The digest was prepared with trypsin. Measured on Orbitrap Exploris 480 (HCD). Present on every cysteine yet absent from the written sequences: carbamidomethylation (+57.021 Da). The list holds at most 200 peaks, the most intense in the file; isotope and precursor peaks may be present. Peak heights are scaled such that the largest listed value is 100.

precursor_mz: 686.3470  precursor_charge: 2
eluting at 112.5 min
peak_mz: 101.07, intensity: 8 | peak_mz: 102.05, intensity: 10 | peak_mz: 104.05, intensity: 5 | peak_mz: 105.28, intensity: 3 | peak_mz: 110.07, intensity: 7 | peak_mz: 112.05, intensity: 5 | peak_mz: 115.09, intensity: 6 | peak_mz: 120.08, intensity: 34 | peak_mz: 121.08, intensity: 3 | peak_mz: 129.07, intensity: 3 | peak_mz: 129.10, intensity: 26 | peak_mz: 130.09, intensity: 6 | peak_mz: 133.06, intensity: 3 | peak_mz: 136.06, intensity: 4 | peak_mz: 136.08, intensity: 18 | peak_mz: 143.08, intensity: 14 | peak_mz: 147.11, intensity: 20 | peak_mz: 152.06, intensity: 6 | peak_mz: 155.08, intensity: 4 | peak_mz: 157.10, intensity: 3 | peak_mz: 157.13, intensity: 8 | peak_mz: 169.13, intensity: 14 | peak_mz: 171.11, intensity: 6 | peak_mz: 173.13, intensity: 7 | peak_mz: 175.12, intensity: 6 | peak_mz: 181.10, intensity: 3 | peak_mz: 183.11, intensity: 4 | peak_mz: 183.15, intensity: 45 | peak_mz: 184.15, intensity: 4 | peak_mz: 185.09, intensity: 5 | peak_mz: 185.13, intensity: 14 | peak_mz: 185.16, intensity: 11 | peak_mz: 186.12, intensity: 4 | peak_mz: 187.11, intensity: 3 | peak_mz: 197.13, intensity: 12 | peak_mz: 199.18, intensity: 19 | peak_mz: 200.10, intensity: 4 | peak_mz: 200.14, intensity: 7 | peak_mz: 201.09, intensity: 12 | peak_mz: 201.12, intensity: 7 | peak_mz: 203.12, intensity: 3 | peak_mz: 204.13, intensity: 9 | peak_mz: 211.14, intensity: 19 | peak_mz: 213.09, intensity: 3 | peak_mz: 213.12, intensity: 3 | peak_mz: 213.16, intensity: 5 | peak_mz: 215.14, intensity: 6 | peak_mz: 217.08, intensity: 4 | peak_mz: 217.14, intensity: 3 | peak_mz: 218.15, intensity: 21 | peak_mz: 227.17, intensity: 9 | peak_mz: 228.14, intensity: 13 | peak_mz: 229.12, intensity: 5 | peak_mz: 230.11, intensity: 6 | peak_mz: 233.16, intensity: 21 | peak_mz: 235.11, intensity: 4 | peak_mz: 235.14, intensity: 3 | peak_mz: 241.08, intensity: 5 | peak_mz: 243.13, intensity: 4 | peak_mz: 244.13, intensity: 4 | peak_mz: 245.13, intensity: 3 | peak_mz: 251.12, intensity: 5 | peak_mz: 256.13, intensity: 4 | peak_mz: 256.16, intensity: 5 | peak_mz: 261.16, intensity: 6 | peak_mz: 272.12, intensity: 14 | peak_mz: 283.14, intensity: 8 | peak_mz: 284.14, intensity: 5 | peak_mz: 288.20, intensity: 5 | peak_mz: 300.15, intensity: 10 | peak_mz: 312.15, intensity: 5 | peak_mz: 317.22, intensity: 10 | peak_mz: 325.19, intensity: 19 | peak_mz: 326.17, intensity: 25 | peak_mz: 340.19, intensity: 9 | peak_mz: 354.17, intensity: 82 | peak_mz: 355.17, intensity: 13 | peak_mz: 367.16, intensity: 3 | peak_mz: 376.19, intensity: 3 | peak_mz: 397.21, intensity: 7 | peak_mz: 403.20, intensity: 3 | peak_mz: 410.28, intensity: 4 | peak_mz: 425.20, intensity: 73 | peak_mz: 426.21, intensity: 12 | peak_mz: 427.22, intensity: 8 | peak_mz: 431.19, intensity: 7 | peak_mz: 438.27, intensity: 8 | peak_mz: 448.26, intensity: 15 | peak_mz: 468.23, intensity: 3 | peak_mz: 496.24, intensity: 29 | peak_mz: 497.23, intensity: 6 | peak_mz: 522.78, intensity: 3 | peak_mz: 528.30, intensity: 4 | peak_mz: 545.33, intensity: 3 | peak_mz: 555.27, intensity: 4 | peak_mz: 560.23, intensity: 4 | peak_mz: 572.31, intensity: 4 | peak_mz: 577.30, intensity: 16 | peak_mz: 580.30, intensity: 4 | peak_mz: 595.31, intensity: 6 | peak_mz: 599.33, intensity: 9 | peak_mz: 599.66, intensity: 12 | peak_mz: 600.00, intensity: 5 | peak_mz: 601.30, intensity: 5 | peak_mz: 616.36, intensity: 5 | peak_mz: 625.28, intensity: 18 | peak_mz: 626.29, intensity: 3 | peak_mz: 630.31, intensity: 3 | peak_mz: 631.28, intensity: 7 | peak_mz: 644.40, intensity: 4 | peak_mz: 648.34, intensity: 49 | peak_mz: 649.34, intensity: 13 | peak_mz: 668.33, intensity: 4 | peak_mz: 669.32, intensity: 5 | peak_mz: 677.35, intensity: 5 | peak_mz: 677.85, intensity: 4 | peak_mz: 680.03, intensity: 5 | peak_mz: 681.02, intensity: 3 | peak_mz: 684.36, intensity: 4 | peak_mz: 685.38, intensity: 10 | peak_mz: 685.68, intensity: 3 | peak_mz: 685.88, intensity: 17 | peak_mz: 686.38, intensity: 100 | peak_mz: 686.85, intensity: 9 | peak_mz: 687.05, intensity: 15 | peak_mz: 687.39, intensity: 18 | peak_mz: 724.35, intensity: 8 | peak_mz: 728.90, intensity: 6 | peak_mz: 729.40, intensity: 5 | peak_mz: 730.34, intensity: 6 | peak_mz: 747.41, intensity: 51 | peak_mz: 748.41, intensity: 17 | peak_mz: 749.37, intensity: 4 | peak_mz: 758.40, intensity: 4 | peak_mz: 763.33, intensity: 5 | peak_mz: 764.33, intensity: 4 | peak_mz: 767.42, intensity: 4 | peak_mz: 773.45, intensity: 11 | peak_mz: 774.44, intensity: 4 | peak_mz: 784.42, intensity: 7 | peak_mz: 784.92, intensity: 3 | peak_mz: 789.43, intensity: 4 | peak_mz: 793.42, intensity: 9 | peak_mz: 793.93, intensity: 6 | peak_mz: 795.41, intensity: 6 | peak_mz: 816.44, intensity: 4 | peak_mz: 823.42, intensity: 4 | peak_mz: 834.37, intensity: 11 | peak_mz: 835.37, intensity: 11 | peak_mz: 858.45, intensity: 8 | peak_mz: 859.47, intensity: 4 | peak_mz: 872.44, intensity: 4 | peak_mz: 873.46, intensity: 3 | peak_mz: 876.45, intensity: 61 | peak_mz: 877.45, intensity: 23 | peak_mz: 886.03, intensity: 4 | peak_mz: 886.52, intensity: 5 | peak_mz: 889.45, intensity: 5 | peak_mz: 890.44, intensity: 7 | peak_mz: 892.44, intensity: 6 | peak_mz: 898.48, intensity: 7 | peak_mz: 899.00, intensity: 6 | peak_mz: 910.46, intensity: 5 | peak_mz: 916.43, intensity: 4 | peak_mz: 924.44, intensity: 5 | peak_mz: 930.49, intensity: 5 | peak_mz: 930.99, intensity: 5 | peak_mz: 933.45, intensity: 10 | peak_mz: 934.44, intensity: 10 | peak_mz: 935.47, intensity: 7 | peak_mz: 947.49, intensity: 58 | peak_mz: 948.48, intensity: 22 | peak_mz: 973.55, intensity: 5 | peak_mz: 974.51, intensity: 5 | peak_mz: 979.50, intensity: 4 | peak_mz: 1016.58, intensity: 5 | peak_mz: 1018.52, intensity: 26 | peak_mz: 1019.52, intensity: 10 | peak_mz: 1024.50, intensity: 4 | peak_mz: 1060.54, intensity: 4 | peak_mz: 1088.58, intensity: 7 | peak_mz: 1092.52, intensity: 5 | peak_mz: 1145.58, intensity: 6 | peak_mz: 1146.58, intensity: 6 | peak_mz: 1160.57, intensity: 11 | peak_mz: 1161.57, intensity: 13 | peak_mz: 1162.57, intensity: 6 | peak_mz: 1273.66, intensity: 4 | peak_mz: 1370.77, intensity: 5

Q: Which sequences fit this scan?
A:
* [Gln->pyro-Glu]-QEIAAEVAEMVAK: 0.99

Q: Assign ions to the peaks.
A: 101.07 imm Q, 102.05 imm E, 104.05 imm M, 115.09 internal-AA-CO, 129.10 y1-H2O, 130.09 y1-NH3, 143.08 internal-AA, 147.11 y1, 157.13 internal-IA-CO, 171.11 internal-VA, 185.13 internal-IA, 200.14 y2-H2O, 201.09 internal-AE, 201.12 y2-NH3, 213.09 a2, 215.14 internal-EI-CO, 218.15 y2, 229.12 internal-EV, 241.08 b2, 243.13 internal-EI, 256.16 internal-IAA, 272.12 internal-AAE, 300.15 internal-AEV, 317.22 y3, 326.17 a3, 354.17 b3, 355.17 b3 isotope, 397.21 a4, 425.20 b4, 426.21 b4 isotope, 431.19 internal-VAEM, 448.26 y4, 496.24 b5, 577.30 y5, 625.28 b6, 626.29 b6 isotope, 648.34 y6, 649.34 y6 isotope, 724.35 b7, 729.40 y7-H2O, 747.41 y7, 748.41 y7 isotope, 876.45 y8, 877.45 y8 isotope, 924.44 b9, 947.49 y9, 948.48 y9 isotope, 1018.52 y10, 1019.52 y10 isotope

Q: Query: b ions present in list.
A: b2, b3, b4, b5, b6, b7 and b9.

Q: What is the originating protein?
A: Bifunctional protein FolD (folD, A0A6N2XJV3, Bacteroides intestinalis), residues 15 to 27.

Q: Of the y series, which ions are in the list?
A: y1, y2, y3, y4, y5, y6, y7, y8, y9 and y10.

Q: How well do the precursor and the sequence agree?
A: The calculated m/z comes out at 686.3449, for an error of +3.1 ppm.